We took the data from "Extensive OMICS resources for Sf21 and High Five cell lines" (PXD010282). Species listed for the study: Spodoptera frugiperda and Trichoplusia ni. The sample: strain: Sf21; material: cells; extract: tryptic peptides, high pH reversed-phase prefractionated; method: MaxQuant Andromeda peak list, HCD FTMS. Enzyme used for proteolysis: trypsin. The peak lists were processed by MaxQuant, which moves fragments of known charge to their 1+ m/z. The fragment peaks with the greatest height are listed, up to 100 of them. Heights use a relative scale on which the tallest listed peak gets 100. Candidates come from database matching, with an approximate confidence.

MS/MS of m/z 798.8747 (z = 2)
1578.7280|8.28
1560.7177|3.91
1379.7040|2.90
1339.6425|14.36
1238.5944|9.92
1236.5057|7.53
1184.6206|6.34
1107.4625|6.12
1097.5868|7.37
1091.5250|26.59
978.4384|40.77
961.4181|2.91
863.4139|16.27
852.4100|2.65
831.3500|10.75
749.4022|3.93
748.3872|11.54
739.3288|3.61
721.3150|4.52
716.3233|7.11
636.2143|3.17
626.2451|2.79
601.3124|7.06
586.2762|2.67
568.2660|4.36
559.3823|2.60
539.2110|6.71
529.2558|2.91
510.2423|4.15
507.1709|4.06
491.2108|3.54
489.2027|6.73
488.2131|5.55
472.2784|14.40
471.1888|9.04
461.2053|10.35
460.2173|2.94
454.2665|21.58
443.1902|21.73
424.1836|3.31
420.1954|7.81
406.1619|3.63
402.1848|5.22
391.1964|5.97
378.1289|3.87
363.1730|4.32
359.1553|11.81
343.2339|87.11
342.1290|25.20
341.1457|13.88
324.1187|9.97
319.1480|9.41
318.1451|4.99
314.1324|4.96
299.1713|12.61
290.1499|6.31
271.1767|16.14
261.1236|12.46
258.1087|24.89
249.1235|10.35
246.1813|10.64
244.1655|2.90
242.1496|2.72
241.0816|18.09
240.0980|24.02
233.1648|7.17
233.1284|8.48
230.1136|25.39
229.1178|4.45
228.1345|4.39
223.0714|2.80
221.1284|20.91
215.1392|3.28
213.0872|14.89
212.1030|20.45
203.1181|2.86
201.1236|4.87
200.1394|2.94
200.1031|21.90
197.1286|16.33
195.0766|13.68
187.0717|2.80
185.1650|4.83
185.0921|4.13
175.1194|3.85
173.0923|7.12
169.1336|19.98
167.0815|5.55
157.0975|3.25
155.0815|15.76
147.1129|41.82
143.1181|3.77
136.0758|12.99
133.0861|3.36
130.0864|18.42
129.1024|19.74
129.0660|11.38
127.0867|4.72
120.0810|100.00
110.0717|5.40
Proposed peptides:
  QETFLDDFEEPVK - 0.99
PTMs: none
Molecular formula: C72H105N15O26
Calculated monoisotopic mass: 1595.7355 Da
Intensity explained: 63%
Bonds covered: 10 of 12
Organism: Spodoptera frugiperda
Stretches of unproven order: Q1-E2, F8-E9
Marked peaks:
mz,ion
120.0810,imm F
129.1024,y1-18
130.0864,y1-17
147.1129,y1
169.1336,int. PV-28
197.1286,int. PV
201.1236,int. LD-28
221.1284,int. TF-28
229.1178,int. LD
230.1136,a2
240.0980,b2-18
241.0816,b2-17
246.1813,y2
249.1235,int. TF
258.1087,b2
341.1457,b3-18
342.1290,b3-17
343.2339,y3
359.1553,b3
378.1289,int. DDF
406.1619,int. FEE
454.2665,y4-18
472.2784,y4
488.2131,b4-18
489.2027,b4-17
491.2108,int. FLDD
507.1709,int. DDFE
716.3233,b6-18
748.3872,y6
831.3500,b7-18
863.4139,y7
961.4181,y8-17
978.4384,y8
1091.5250,y9
1107.4625,b9-18
1236.5057,b10-18
1238.5944,y10
1339.6425,y11